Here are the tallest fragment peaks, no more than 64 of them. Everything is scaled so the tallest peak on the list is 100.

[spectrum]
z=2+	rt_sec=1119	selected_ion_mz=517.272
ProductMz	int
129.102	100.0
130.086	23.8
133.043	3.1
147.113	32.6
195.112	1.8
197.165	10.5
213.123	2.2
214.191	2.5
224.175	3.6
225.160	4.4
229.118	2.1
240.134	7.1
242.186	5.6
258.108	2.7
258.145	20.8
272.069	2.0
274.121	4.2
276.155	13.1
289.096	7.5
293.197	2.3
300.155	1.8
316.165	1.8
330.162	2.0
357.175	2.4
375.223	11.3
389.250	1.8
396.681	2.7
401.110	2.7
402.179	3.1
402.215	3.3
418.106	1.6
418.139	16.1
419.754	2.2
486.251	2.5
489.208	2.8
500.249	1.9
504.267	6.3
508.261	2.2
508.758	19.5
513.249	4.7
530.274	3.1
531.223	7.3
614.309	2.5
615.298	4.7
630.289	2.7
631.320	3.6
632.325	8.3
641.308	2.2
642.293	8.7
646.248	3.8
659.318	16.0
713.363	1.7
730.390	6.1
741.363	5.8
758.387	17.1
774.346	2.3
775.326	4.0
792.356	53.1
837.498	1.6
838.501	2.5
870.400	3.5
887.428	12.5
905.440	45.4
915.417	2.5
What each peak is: y1-H2O = 129.10 | y6 = 792.36 | y7 = 905.44 | y1 = 147.11 | y1-NH3 = 130.09 | y2-H2O = 258.15 | parent-NH3++ = 508.76 | b6 = 758.39 | internal-C(cam)QE = 418.14 | b5 = 659.32 | y2 = 276.16 | b7 = 887.43 | y3 = 375.22 | b5-NH3 = 642.29 | y5 = 632.33 | internal-C(cam)Q = 289.10 | internal-LC(cam)QE = 531.22 | y4 = 504.27 | a6 = 730.39 | b6-NH3 = 741.36 | b2 = 242.19 | y5-NH3 = 615.30 | b4-NH3 = 513.25 | b2-NH3 = 225.16 | internal-LC(cam) = 274.12 | y6-NH3 = 775.33 | a5 = 631.32 | b2-H2O = 224.18 | b7-NH3 = 870.40 | b3 = 402.22 | b4 = 530.27 | internal-LC(cam)Q = 402.18 | Imm-C(cam) = 133.04 | internal-QE = 258.11 | y6++ = 396.68 | a2 = 214.19 | y4-H2O = 486.25 | y5-H2O = 614.31 | internal-QEV = 357.18 | y6-H2O = 774.35 | b5-H2O = 641.31 | parent-H2O++ = 508.26 | internal-EV = 229.12 | b5++ = 330.16
Rank 1: KLC(cam)QEVEK
Conf.: 99%
Formula: C43H76N12O15S | Protein match: Uncharacterized protein LOC113501910 isoform X1 (LOC113501910, A0A7E5WED3) | Species: Trichoplusia ni | Precursor neutral mass: 1032.529 Da

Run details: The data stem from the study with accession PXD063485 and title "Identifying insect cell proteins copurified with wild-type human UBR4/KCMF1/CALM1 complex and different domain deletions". Species sampled: Trichoplusia ni. Sample details: strain: High Five cells; material: purified recombinant human UBR4/KCMF1/CALM1 complex with copurified insect proteins; extract: HisTrap affinity and size-exclusion purification. Digestion protease: trypsin. Acquired on Orbitrap Exploris 480 with HCD.